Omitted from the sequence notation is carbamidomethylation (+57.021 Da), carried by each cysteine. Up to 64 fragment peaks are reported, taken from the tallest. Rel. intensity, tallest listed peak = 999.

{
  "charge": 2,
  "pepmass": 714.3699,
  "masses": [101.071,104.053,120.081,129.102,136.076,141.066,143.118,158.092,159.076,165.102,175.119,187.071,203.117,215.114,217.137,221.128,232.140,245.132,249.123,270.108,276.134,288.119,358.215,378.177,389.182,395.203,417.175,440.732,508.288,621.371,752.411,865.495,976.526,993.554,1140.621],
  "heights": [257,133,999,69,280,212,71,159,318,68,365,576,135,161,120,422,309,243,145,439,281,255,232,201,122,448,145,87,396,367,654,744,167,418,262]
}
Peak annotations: 175.119: y1; 232.140: y2; 395.203: y3; 508.288: y4; 621.371: y5; 752.411: y6; 865.495: y7; 993.554: y8; 1140.621: y9; 187.071: b2; 288.119: b3; 158.092: y1-NH3; 215.114: y2-NH3; 378.177: y3-NH3; 976.526: y8-NH3; 270.108: b3-H2O; 417.175: b4-H2O; 159.076: a2; 217.137: internal LM-CO; 221.128: internal TF-CO; 245.132: internal LM; 249.123: internal TF; 276.134: internal FQ; 358.215: internal LML; 101.071: imm(Q); 104.053: imm(M); 120.081: imm(F); 136.076: imm(Y)
First choice: GETFQLMLLYGR
Reliability: firm, 99%
PTMs: none | Theoretical neutral mass: 1426.7279 Da | Precursor mass error: -1.8 ppm | From protein: RCG31930 (Mup4, A0A8I6A4R9) | Observed mass: 1426.725 Da | Order not shown by the fragments: G1-E2

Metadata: The sample originates from Rattus norvegicus. Sample conditions: method: nanoLC-MS/MS, data-dependent acquisition, label-free. The peptides result from digestion with trypsin.